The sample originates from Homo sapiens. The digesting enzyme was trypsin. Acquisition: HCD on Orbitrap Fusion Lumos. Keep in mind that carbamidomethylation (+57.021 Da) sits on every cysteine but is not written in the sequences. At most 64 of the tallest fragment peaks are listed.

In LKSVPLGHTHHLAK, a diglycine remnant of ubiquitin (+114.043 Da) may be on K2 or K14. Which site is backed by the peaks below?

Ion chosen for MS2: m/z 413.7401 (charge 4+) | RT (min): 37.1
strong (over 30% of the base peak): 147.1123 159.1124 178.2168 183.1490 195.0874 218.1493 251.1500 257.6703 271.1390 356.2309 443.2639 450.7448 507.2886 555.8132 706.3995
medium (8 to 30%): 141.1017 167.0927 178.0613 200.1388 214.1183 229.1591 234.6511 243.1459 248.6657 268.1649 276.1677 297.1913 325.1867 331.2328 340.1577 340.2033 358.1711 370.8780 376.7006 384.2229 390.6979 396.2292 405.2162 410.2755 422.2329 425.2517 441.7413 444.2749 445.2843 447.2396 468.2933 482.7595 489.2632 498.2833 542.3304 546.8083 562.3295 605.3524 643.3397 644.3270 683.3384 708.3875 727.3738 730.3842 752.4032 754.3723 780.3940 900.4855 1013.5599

y1 at 147.1123, y2 at 218.1493 and y10 2+ at 555.8132 will fit K2 but will not fit K14. Position of the modification: K2. Written out: LK[GG]SVPLGHTHHLAK.

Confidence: 0.99
Explained peaks:
y10 2+: 555.8132
y1: 147.1123
y2: 218.1493
y6: 706.3995
b3: 443.2639
y9 2+: 507.2886
y8 2+: 450.7448
b2: 356.2309
internal GH: 195.0874
internal HL: 251.1500
y8: 900.4855
y10 3+: 370.8780
b4: 542.3304
y4: 468.2933
y9-H2O 2+: 498.2833
y5: 605.3524
y10-H2O 2+: 546.8083
y3: 331.2328
y8-H2O 2+: 441.7413
y9: 1013.5599
b3-H2O: 425.2517
internal GH-CO: 167.0927
y7 2+: 422.2329
y4 2+: 234.6511
internal PLG: 268.1649
y2-H2O: 200.1388